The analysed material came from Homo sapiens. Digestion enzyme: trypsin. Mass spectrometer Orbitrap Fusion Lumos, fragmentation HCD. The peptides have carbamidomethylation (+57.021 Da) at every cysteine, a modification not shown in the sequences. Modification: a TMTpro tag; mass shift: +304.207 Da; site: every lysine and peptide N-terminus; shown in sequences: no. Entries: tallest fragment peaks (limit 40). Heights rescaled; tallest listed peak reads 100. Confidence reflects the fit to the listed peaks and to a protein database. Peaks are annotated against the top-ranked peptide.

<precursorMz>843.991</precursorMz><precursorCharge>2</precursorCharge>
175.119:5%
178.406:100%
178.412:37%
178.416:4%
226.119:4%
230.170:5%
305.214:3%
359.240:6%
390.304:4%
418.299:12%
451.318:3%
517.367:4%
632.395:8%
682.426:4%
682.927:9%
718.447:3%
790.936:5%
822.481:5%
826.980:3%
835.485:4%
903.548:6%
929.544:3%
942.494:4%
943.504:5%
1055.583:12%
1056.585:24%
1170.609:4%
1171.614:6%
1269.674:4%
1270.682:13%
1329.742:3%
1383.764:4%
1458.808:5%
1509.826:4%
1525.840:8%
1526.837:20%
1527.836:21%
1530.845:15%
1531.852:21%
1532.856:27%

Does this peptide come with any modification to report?
The answer is no.

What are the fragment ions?
175.119 is y1 +R; 359.240 is y3 +IA; 942.494 is y9; 1055.583 is y10 +L; 1170.609 is y11 +D; 1269.674 is y12 +V; 418.299 is b1 +L; 517.367 is b2 +V; 632.395 is b3 +D; 903.548 is b6 +LGT; 390.304 is a1; 305.214 is tag ion

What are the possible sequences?
LVDLGTPQAEIAR 99%

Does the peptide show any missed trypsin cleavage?
None were missed.